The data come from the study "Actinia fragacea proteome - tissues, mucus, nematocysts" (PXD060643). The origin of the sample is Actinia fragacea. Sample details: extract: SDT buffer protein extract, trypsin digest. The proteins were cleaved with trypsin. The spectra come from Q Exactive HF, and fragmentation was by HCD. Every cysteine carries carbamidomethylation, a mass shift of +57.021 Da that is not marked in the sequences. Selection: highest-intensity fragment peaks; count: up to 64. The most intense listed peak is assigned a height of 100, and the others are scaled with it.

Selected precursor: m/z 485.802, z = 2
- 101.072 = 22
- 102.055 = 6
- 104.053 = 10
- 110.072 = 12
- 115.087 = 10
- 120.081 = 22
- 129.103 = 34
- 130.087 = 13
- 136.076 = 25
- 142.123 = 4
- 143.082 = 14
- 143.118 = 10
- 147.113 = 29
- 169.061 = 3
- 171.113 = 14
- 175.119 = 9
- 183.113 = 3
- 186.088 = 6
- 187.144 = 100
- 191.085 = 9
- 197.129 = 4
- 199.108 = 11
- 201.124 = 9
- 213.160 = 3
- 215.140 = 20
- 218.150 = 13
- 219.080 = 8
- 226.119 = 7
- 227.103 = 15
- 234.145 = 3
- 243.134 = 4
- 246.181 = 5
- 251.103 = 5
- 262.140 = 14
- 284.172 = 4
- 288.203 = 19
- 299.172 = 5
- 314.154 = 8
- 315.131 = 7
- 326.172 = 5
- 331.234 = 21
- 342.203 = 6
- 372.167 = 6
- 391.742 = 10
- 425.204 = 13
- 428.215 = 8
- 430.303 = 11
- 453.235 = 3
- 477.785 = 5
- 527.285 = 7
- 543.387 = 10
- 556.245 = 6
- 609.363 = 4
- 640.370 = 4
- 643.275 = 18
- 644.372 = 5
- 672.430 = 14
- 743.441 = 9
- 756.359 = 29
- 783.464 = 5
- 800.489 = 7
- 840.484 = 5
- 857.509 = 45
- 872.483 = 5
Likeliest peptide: IGQELVLAK (confidence 99%)
PTMs: none | Theoretical neutral mass: 969.5859 Da | Neutral mass: 969.589 Da | Residues whose order the peaks leave open: none
Matched peaks: {"imm. Q": 101.072, "imm. E": 102.055, "y1-18": 129.103, "y1-17": 130.087, "a2": 143.118, "y1": 147.113, "b2": 171.113, "y2-17": 201.124, "y2": 218.150, "b3": 299.172, "int. GQE": 315.131, "y3": 331.234, "int. ELV": 342.203, "y7-18(2+)": 391.742, "b4": 428.215, "y4": 430.303, "y5": 543.387, "b6": 640.370, "y6": 672.430, "y7-17": 783.464, "y7": 800.489, "y8-17": 840.484, "y8": 857.509}